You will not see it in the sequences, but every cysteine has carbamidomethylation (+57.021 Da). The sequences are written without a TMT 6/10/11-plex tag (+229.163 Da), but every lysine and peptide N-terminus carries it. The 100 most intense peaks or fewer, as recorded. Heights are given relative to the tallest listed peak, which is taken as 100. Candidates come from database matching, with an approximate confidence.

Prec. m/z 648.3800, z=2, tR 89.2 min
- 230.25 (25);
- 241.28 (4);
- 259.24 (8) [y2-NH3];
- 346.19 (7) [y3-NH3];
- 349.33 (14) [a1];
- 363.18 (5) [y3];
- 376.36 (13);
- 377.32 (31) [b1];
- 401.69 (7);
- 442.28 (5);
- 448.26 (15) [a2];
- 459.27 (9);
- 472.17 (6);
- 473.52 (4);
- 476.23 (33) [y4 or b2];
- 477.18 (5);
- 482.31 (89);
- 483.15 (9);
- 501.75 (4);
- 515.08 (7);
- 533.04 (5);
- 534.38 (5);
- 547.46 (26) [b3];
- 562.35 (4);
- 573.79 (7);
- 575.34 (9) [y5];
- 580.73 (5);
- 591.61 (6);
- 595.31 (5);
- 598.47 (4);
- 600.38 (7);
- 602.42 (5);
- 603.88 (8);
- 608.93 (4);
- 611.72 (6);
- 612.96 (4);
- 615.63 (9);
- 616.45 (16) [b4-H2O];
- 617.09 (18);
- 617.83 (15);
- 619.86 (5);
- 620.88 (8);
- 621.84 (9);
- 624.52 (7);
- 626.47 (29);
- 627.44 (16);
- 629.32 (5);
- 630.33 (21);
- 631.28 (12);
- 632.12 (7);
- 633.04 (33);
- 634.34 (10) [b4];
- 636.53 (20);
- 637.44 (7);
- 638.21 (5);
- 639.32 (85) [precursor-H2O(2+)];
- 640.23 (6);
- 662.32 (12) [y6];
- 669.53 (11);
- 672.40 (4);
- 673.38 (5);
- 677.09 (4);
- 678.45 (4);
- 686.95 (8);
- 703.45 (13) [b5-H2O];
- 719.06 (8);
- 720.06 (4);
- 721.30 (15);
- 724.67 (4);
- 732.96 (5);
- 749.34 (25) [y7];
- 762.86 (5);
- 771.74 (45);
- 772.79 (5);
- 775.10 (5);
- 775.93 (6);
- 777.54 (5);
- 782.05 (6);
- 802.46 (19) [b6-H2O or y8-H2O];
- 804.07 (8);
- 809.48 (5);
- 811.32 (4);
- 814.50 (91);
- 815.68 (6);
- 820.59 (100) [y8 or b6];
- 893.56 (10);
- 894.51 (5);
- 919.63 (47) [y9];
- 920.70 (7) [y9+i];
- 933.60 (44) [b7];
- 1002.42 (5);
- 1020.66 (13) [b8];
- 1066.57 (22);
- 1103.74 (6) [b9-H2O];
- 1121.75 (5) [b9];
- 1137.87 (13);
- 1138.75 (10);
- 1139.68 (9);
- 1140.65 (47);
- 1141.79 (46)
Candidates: {"FVASSVISTR": "firm"}
Molecular formula: C55[13C]4H99N14[15N]O17
Precursor mass error: +0.5 ppm
Organism: Paratrimastix pyriformis
Order not fixed by the main ion series: V2-A3, V6-I7

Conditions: The sample was taken from Paratrimastix pyriformis. The sample: material: cells; tmt channels: differential centrifugation subcellular fractions (LOPIT). Proteolysis was carried out with trypsin. Mass spectrometer: Orbitrap Fusion. Fragmentation method: CID. MS2 resolution: low (0.5 m/z tolerance).